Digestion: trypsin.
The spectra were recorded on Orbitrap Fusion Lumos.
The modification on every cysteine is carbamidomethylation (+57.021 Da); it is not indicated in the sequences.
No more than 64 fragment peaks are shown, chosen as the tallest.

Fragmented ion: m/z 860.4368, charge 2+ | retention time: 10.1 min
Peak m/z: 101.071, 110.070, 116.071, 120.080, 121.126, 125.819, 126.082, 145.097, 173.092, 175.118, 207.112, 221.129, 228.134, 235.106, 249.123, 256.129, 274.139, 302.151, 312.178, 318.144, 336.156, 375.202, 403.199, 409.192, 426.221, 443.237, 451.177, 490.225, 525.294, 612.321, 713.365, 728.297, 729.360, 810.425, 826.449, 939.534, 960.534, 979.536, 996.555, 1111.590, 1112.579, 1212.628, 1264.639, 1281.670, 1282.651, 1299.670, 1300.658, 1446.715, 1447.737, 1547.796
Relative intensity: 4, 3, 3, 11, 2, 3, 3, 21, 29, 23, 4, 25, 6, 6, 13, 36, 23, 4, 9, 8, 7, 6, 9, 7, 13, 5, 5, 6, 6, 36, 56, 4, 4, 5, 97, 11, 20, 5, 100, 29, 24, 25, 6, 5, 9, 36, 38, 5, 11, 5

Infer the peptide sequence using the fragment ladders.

The precursor's neutral mass is 1718.859 Da, given m/z 860.4368 and charge 2+.

y ladder from the C-terminus, baseline water + proton = 19.018:
y1 175.118: +156.100 = R
y2 312.178: +137.060 = H
y3 426.221: +114.043 = N
y4 525.294: +99.073 = V
y5 612.321: +87.027 = S
y6 713.365: +101.044 = T
y7 826.449: +113.084 = L/I
y8 939.534: +113.085 = L/I
y9 996.555: +57.021 = G
y10 1111.590: +115.035 = D
y11 1212.628: +101.038 = T
y12 1299.670: +87.042 = S
y14 1547.796: +248.126 = a gap (could be F + T, in either order)
End of the y ladder to MH+: 172.07 = a gap (could be A + T, in either order)

We read the b series from the N-terminus, starting from a proton (1.007):
b2 173.092: +172.085 = a gap (could be A + T, in either order)
b3 274.139: +101.047 = T

Between the cleavages of b 274.139 and y 1299.670, by the precursor mass: 147.06 = F

What the steps support is {172.085}TFSTDGLLTSVNHR; they leave the rest open. I and L are not distinguished.

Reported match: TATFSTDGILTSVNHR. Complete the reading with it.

172.085: TA, 172.085 by calculation
Its calculated mass is 1718.859 Da, and the precursor gives 1718.859.

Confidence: 0.99
Fragment assignments: 996.555: y9+, 826.449: y7+, 713.365: y6+, 1299.670: y12+, 256.129: b3-H2O+, 612.321: y5+, 173.092: b2+, 1111.590: y10+, 1212.628: y11+, 221.129: internal TF-CO, 274.139: b3+, 175.118: y1+, 145.097: a2+, 249.123: internal TF, 426.221: y3+, 939.534: y8+, 120.080: imm. F, 403.199: b4-H2O+, 1282.651: y12-NH3+, 312.178: y2+, 318.144: internal TFS-H2O, 409.192: y3-NH3+, 336.156: internal TFS, 235.106: internal FS, 490.225: b5-H2O+, 525.294: y4+, 1281.670: y12-H2O+, 1446.715: y13+, 1547.796: y14+, 979.536: y9-NH3+, 207.112: internal FS-CO, 110.070: imm. H